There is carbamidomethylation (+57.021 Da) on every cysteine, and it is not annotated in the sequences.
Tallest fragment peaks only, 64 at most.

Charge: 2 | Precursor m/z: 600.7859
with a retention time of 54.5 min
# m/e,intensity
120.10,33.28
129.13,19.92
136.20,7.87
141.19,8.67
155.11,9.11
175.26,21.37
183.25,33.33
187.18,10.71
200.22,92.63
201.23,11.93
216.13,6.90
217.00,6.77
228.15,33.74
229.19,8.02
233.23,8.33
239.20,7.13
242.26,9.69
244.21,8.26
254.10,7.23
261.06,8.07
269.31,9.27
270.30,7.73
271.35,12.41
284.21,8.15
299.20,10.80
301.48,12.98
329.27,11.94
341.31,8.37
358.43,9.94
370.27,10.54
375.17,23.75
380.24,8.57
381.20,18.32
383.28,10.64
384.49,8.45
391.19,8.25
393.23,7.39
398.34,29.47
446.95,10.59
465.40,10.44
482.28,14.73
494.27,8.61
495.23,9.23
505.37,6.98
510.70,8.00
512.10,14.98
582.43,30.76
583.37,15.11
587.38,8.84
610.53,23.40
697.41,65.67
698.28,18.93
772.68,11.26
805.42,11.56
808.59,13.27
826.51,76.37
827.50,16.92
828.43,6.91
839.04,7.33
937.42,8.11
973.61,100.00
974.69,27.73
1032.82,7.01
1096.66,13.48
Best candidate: NLFESGAGYSR
Conf.: high, 99%
PTMs: none
Explained intensity: 52%
Protein match: DUF2087 domain-containing protein (DR_1104, Q9RVC5)
Protein positions: 36-46
Taxon: Deinococcus radiodurans
Observed mass: 1199.557 Da
Order taken from the database: N1-L2, G6-A7, G8-S10
Annotation: 973.61 y_9; 200.22 a_2; 826.51 y_8; 697.41 y_7; 228.15 b_2; 120.10 Imm-F; 974.69 y_9 isotope; 375.17 b_3; 610.53 y_6; 175.26 y_1; 698.28 y_7 isotope; 827.50 y_8 isotope; 482.28 y_4; 465.40 y_4-NH3; 358.43 b_3-NH3; 244.21 y_2-H2O; 136.20 Imm-Y

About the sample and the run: Proteins were proteolysed with trypsin. Peptide fragmentation: HCD. Expect fragment mass errors of up to 0.5 m/z.